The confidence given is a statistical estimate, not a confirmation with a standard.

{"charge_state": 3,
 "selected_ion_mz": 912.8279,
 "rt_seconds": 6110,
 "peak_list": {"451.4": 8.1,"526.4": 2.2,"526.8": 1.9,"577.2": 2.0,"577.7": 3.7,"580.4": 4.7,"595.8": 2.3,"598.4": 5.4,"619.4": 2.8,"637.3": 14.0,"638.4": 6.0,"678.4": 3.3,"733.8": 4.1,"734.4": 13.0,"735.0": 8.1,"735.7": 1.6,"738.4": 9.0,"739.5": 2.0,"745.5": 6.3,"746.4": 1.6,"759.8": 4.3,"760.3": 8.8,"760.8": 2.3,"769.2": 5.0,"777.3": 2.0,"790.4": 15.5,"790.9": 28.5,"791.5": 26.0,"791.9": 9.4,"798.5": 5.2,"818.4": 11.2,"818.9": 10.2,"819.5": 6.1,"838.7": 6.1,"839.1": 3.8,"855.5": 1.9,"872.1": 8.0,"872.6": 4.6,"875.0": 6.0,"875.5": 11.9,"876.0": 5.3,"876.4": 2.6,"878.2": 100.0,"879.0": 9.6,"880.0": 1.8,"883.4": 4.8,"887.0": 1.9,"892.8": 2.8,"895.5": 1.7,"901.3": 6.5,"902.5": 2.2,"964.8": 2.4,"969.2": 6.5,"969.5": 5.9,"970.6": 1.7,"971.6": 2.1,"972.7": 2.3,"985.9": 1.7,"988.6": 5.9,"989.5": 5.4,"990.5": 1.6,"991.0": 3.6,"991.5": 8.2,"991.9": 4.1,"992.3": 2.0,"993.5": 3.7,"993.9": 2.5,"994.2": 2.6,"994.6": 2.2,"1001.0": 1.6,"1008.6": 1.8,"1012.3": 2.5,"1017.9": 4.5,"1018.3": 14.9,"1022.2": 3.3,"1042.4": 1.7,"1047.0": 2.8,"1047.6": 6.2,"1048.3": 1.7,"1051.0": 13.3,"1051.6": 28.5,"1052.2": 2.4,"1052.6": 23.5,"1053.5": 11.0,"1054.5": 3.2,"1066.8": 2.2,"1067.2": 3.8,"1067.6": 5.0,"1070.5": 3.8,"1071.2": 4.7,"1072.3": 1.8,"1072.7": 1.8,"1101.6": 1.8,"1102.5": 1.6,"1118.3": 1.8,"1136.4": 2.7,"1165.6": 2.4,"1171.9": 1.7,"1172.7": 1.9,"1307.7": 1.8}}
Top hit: (+304.21)-WQPAIATVDSYVISYTGEK(+304.21)
Confidence: 0.90
PTMs: a TMTpro tag on the N-terminus and a TMTpro tag on K19
Molecular formula: C114[13C]14H196N24[15N]4O37
Precursor mass error: -1.8 ppm
Intensity explained: 9%
Backbone bonds with an ion: 6 of 18
Protein: Tenascin (TNC, P24821)
Protein's organism: Homo sapiens
What each peak is:
- y1, 451.4
- y2, 580.4
- y3, 637.3
- y3 13C, 638.4
- y4, 738.4
- y4 13C, 739.5
- b12(2+), 818.4
- y6, 988.6

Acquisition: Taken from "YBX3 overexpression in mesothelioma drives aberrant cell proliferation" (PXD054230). Sample from Homo sapiens. The sample: material: cultured cells; mixed conditions: mesothelioma patient-derived cell lines 7T, 8T, 13T and healthy primary control cells. The protease here was trypsin. Spectra were recorded on Orbitrap Fusion Lumos using CID fragmentation. Fragment tolerance: 0.5 m/z.